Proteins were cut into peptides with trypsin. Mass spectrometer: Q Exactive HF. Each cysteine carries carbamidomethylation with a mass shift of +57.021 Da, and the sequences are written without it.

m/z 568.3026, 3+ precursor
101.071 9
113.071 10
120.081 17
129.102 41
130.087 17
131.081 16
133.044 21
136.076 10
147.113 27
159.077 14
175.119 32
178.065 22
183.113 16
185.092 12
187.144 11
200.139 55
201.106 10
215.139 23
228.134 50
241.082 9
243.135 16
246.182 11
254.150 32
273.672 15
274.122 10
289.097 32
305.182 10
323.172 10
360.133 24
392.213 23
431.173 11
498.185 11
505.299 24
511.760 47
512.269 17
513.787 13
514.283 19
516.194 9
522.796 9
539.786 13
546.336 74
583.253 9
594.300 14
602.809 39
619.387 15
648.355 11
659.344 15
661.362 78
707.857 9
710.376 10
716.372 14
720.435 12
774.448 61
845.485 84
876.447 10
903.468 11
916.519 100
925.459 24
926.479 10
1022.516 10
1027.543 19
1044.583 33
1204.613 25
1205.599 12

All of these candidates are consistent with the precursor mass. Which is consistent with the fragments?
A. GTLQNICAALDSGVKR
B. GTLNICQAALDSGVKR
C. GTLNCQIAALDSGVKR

Which one? B, GTLNICQAALDSGVKR. The number of matched b and y ions is 9 for A, 13 for B and 10 for C.

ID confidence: very high, 99%
Fragment matches:
| m/z | ion |
|---|---|
| 916.52 | y9 |
| 845.49 | y8 |
| 661.36 | y6 |
| 546.34 | y5 |
| 774.45 | y7 |
| 200.14 | internal LN-CO |
| 228.13 | internal LN |
| 602.81 | y11^2+ |
| 1044.58 | y10 |
| 254.15 | b3-H2O |
| 289.10 | internal CQ |
| 175.12 | y1 |
| 1204.61 | y11 |
| 360.13 | internal CQA |
| 215.14 | internal TL |
| 133.04 | imm(C(cam)) |
| 514.28 | y10-NH3^2+ |
| 131.08 | a2 |
| 273.67 | y5^2+ |
| 716.37 | y13^2+ |
| 594.30 | y11-NH3^2+ |
| 159.08 | b2 |
| 513.79 | y10-H2O^2+ |
| 431.17 | internal CQAA |
| 187.14 | internal TL-CO |
| 274.12 | internal IC |
| 707.86 | y13-NH3^2+ |
| 522.80 | y10^2+ |
| 101.07 | imm(Q) |